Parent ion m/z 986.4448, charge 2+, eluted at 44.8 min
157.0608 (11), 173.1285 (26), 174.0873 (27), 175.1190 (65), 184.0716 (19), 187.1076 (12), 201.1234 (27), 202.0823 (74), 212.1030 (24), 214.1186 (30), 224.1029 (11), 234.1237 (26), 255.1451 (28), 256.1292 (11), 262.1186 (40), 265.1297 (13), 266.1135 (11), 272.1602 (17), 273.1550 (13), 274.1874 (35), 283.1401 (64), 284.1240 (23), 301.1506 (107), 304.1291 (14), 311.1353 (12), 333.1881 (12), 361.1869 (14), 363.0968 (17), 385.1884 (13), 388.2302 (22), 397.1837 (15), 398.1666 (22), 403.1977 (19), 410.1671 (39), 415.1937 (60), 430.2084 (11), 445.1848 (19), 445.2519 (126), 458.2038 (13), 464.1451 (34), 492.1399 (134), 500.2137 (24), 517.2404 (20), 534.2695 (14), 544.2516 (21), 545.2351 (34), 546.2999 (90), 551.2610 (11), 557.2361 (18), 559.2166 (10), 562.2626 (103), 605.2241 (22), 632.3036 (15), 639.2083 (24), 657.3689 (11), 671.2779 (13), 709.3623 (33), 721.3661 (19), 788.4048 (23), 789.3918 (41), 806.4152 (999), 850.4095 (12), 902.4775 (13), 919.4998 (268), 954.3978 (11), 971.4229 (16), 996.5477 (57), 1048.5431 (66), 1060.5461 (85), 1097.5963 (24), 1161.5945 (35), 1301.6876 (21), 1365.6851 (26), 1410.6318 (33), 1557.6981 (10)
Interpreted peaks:
y1 +R 175.1190
y2 +V 274.1874
y3 +N 388.2302
y4 +G 445.2519
y5 +T 546.2999
y6 +Y 709.3623
y7 +P 806.4152
y8 +L 919.4998
y9 +E 1048.5431
y12 +PNC[Trioxidation] 1410.6318
y13 +F 1557.6981
b2 +NS 202.0823
b3 +V 301.1506
b4 +N 415.1937
b5 +F 562.2626
y7-H2O 788.4048
y7-NH3 789.3918
y8-NH3 902.4775
b2-H2O 184.0716
b3-H2O 283.1401
b3-NH3 284.1240
b4-H2O 397.1837
b4-NH3 398.1666
b5-H2O 544.2516
b5-NH3 545.2351
a2 174.0873
a3 273.1550
a5 534.2695
int(SV) 187.1076
int(PN) 212.1030
int(VN) 214.1186
int(NF-CO) 234.1237
int(NF) 262.1186
int(VNF) 361.1869
int(PNC[Trioxidation]) 363.0968
int(PNC[Trioxidation]E) 492.1399
int(PNC[Trioxidation]EL) 605.2241
int(PYTGNV) 632.3036
Peptide candidates:
1. NSVNFPNC[Trioxidation]ELPYTGNVR (85%)
Formula: C83H126N24O30S
Monoisotopic mass: 1970.8792 Da
Precursor error: -2.1 ppm
Matched intensity: 78%
Bond coverage: 13 of 16
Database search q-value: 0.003
Protein match: D-3-phosphoglycerate dehydrogenase (Cthe_3035, A3DJV2)
Position in protein: 303-319
Organism: Acetivibrio thermocellus
Observed mass: 1970.875 Da

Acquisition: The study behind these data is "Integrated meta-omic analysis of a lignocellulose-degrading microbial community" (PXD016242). Digested with trypsin. The spectra come from Q Exactive, and fragmentation was by HCD.